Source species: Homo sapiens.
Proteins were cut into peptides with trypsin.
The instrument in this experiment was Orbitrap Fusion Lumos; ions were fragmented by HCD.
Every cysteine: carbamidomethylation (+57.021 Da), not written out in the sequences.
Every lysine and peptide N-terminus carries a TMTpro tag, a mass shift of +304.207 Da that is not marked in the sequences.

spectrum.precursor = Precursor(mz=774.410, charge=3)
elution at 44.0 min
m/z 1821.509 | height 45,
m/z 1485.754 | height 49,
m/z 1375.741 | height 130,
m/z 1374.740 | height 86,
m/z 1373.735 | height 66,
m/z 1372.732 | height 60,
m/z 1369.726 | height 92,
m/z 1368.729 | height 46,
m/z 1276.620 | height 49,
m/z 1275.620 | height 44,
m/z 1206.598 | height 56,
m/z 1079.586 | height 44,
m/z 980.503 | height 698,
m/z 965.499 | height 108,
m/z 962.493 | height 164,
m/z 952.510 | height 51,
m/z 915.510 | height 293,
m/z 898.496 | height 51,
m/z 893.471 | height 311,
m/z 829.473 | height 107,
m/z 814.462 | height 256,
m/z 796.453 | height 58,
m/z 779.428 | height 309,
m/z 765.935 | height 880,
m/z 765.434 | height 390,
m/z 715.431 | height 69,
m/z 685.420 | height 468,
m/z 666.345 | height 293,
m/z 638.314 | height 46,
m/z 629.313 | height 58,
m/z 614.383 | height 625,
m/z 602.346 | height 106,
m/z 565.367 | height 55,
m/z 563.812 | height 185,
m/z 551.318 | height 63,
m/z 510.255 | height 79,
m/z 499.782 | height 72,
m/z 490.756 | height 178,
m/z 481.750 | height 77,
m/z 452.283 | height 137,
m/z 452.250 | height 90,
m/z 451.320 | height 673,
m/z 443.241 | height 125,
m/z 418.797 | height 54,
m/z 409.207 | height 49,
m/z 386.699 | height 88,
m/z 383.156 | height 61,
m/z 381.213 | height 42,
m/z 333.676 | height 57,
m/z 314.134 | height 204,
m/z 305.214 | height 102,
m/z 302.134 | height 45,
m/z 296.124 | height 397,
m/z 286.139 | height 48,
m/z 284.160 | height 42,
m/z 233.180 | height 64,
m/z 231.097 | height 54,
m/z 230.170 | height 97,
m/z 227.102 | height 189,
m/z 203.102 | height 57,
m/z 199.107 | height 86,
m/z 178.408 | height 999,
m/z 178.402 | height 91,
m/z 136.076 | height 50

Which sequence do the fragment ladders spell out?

The 3+ precursor at m/z 774.410 corresponds to a neutral mass of 2320.208 Da.

The y series goes from the C-terminus, and its starting value is water plus a proton (19.018):
y1 451.320: +432.302 = K(+304.21)
y2 614.383: +163.063 = Y
y3 685.420: +71.037 = A
y4 814.462: +129.042 = E
y5 915.510: +101.048 = T
Gap from the last y ion to MH+: 1405.71 = a stretch of undetermined residues

Take a proton (1.007) as the start and read the b series from the N-terminus:
b1 452.250: +451.243 = M(+15.99) with the terminal +304.21
b2 551.318: +99.068 = V
b3 666.345: +115.027 = D
b4 779.428: +113.083 = L/I
b5 893.471: +114.043 = N
b6 980.503: +87.032 = S
b8 1206.598: +226.095 = a gap (could be E + P, in either order)

Given the precursor mass, the b ion at 1206.598 and the y ion at 915.510 break bonds that are 200.11 apart: a gap (could be L/I + S, or T + V, in either order)

Partial sequence: M[+15.9949]VDLNS<gap 226.095><gap 200.11>TEAYK. Mass does not tell L from I, so L stands for either.

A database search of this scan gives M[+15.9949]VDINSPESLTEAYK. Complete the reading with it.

226.095: PE, 226.095 by calculation
200.11: SL, 200.116 by calculation
Whole peptide: calculated 2320.212 Da, measured 2320.208.

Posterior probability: 99%
Interpreted peaks:
136.08	Y immonium
199.11	int. PE-CO
203.10	int. TE-CO
227.10	int. PE
231.10	int. TE
296.12	int. SPE-H2O
302.13	int. TEA
305.21	cleaved tag
314.13	int. SPE
451.32	y1+
452.25	b1+
551.32	b2+
602.35	b3-CH4SO+
614.38	y2+
666.35	b3+
685.42	y3+
715.43	b4-CH4SO+
779.43	b4+
796.45	y4-H2O+
814.46	y4+
829.47	b5-CH4SO+
893.47	b5+
915.51	y5+
952.51	a6+
962.49	b6-H2O+
980.50	b6+
1206.60	b8+
1275.62	b9-H2O+
1276.62	b9-H2O+ M+1